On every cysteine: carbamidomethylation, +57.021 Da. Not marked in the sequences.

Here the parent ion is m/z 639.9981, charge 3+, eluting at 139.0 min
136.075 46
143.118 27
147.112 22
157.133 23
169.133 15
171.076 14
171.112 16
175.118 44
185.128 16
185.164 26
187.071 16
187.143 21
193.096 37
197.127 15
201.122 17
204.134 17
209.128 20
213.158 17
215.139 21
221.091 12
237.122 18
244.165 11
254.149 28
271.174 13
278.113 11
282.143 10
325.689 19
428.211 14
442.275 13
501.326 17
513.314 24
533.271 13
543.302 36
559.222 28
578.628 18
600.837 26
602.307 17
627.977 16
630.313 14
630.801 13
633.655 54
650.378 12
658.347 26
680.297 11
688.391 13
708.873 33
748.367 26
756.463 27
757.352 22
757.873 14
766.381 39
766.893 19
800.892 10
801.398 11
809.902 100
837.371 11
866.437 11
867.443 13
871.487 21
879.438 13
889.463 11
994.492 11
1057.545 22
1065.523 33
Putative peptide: LADDQHLASFGIHAAPVR
Estimated confidence: probable
Elemental formula: C85H132N26O25; Calculated monoisotopic mass: 1916.9857 Da; Error: -6.9 ppm; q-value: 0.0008; Observed mass: 1916.972 Da; Termini: one end was not made by the enzyme
Annotation:
175.118: y1+
513.314: y5+
157.133: a2+
325.689: y6++
578.628: y16+++
602.307: y17+++
185.128: b2+
442.275: y4+
867.443: y16++
650.378: y6+
680.297: b6+
282.143: b3-H2O+

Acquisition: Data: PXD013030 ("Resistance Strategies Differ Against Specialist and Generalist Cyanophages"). Sample details: organism: Synechococcus; treatment: cyanophage infection. The protease used was trypsin. Data were collected with HCD fragmentation on Q Exactive.